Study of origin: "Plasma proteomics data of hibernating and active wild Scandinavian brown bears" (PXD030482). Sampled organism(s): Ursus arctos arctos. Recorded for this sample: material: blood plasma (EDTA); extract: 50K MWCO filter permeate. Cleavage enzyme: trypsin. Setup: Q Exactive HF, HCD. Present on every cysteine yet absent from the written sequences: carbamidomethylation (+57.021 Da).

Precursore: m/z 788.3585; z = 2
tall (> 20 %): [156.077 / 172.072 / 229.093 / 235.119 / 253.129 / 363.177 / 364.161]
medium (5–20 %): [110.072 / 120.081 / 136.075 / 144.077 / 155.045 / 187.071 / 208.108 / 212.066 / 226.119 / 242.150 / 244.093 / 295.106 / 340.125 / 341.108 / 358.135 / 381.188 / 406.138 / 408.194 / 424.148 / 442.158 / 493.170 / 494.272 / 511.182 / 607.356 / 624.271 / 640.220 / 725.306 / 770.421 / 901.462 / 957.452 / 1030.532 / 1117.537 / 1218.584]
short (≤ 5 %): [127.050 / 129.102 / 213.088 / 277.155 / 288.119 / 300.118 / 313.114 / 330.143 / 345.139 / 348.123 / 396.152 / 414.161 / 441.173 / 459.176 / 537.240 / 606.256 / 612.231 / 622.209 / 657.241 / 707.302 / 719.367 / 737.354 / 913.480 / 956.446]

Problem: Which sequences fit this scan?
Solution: NGGETSEMYLIQPH
P(correct): 0.99
Alternatives: none

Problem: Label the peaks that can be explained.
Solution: 110.072 [imm H]; 136.075 [imm Y]; 144.077 [a(2)]; 155.045 [b(2)-NH3]; 156.077 [y(1)]; 172.072 [b(2)]; 187.071 [internal GE]; 212.066 [b(3)-NH3]; 226.119 [internal QP]; 229.093 [b(3)]; 235.119 [y(2)-H2O]; 242.150 [internal IQ]; 244.093 [internal GGE]; 253.129 [y(2)]; 277.155 [internal YL]; 288.119 [internal GET]; 330.143 [a(4)]; 340.125 [b(4)-H2O]; 341.108 [b(4)-NH3]; 345.139 [internal GGET]; 348.123 [internal SEM]; 358.135 [b(4)]; 363.177 [y(3)-H2O]; 364.161 [y(3)-NH3]; 381.188 [y(3)]; 408.194 [internal MYL]; 441.173 [b(5)-H2O]; 442.158 [b(5)-NH3]; 494.272 [y(4)]; 511.182 [internal SEMY]; 537.240 [internal EMYL]; 607.356 [y(5)]; 657.241 [b(7)-H2O]; 770.421 [y(6)]; 901.462 [y(7)]; 1117.537 [y(9)]; 1218.584 [y(10)]